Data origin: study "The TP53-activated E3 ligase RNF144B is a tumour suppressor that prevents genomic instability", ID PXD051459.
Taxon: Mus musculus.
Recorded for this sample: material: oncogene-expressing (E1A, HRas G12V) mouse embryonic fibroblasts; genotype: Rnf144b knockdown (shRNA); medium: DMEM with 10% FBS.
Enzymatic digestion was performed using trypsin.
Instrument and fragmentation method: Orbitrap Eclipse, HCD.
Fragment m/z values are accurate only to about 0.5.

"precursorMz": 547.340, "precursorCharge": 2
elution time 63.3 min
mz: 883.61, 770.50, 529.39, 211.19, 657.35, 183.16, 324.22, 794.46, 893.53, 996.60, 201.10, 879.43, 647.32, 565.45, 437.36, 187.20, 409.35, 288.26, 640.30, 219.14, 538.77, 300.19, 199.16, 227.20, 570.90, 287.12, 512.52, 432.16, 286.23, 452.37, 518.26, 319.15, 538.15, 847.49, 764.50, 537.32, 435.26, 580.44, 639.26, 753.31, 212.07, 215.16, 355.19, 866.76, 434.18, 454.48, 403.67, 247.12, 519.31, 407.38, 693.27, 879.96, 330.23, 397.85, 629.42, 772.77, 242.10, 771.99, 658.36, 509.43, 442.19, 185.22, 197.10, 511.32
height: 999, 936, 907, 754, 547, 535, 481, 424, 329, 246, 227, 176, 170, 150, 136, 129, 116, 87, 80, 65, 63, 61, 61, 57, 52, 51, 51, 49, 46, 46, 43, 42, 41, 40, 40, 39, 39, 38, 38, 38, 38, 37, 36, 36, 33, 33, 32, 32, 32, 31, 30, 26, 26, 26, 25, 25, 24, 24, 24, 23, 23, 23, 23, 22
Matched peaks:
319.15  y3 +GSR
529.39  y5 +PL
657.35  y6 +Q
770.50  y7 +L
883.61  y8 +I
996.60  y9 +L
211.19  b2 +PL
324.22  b3 +I
437.36  b4 +L
565.45  b5 +Q
511.32  y5-H2O
640.30  y6-NH3
183.16  a2
409.35  a4
658.36  y6 iso1
Likeliest peptide: PLILQPLGSR
Match probability: 99%
Alternatives: none
Mods: none | Molecular formula: C50H88N14O13 | Calculated monoisotopic mass: 1092.6655 Da | Share of listed intensity explained: 66% | Bonds covered: 6 of 9 | Protein match: CD2-associated protein (Cd2ap, Q9JLQ0) | Observed mass: 1092.665 Da